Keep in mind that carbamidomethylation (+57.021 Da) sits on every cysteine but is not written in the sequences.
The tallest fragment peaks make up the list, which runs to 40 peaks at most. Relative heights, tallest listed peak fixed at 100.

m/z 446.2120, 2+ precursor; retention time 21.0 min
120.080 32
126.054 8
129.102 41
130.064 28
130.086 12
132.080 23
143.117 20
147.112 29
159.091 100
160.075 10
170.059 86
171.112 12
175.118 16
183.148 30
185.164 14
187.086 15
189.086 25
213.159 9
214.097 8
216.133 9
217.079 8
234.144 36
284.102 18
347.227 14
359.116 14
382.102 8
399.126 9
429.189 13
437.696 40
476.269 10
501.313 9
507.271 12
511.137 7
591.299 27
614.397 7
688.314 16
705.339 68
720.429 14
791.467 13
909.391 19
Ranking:
#1 WNDELSK, confident, 99%
Calculated mass: 890.4134 Da; Precursor error: -4.4 ppm; Bonds covered: 6 of 6; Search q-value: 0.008; Protein's organism: Caenorhabditis elegans; Neutral mass: 890.409 Da; Residues the ladder does not order: none
Assignments:
159.09 → W immonium
705.34 → y6
129.10 → y1-18
437.70 → parent-17^2+
234.14 → y2
147.11 → y1
591.30 → y5
284.10 → b2-17
688.31 → y6-17
359.12 → internal NDE
347.23 → y3
130.09 → y1-17
476.27 → y4
399.13 → b3-17
216.13 → y2-18

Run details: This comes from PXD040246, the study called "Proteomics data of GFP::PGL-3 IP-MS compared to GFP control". Species sampled: Caenorhabditis elegans. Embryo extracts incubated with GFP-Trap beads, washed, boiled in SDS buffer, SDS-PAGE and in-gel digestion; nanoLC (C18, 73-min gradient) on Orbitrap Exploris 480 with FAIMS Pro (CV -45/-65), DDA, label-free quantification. The peptides result from digestion with trypsin. The instrument in this experiment was Orbitrap Exploris 480; ions were fragmented by HCD.